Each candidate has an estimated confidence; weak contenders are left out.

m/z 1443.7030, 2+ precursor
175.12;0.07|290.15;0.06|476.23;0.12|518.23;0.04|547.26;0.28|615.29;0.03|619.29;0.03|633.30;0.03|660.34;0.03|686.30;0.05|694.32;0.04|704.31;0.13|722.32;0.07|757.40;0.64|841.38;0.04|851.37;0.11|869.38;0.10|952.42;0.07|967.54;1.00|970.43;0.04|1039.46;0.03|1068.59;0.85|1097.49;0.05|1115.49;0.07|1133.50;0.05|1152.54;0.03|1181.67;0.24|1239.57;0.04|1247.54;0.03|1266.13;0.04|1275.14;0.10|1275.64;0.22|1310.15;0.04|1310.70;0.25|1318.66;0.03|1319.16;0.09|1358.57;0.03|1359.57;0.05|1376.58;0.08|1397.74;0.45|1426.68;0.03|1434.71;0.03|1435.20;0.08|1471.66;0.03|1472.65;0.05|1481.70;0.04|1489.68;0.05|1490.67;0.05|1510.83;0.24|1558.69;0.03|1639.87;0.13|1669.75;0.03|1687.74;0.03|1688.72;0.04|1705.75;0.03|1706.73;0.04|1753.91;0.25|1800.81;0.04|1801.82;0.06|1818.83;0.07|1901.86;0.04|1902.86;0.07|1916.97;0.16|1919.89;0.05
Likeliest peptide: SYSPTWFTYNELSQ[Deamidated]ITPLPIAWDR
Chance of being right: 0.99
Alternative assignments: none
PTMs: deamidation on Q14
Molecular formula: C136H192N30O40
Monoisotopic mass: 2885.3912 Da
Matched intensity: 92%
Cleavages seen: 19 of 23
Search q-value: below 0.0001
From protein: Periplasmic oligopeptide-binding protein (oppA, A0A0D8FXN5)
Residues: 191-214
Order not shown by the fragments: S1-Y2, P4-W6, P17-L18
Annotated peaks: y8 967.54, y9 1068.59, y6 757.40, y12 1397.74, y4 547.26, y11 1310.70, y15 1753.91, y10 1181.67, y13 1510.83, y21++ iso1 1275.64, y16 1916.97, y14 1639.87, b6-H2O 704.31, y3 476.23, b7-H2O 851.37, y21++ 1275.14, b7 869.38, y22++ iso1 1319.16, b11 1376.58, b6 722.32, b15 1818.83, b9-H2O 1115.49, b8-H2O 952.42, b16-NH3 1902.86, y1 175.12, y2 290.15, b15-H2O iso1 1801.82, b12-NH3 1472.65, b11-H2O iso1 1359.57, b9 1133.50, b12 iso1 1490.67, b12 1489.68, y21-H2O++ 1266.13, b8 970.43, b14-NH3 1688.72, b16-H2O 1901.86, b15-H2O 1800.81, a6 694.32, b5-H2O 518.23, y22-NH3++ 1310.15, b14 1705.75, b12-H2O 1471.66, b11-H2O 1358.57, y5 660.34, b14-H2O 1687.74, b10 1247.54, y22++ 1318.66, b13-H2O 1558.69, int(PTWFT) 633.30

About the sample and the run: Taxon: Ferrimicrobium acidiphilum DSM 19497. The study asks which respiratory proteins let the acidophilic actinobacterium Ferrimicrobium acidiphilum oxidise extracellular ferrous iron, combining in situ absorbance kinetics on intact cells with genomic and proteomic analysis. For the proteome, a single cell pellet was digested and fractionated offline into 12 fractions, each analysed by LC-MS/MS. Conditions of this sample: strain: DSM 19497; material: cells. Proteins were digested with trypsin. The peptide ions were fragmented by HCD; the mass spectrometer was Orbitrap Fusion.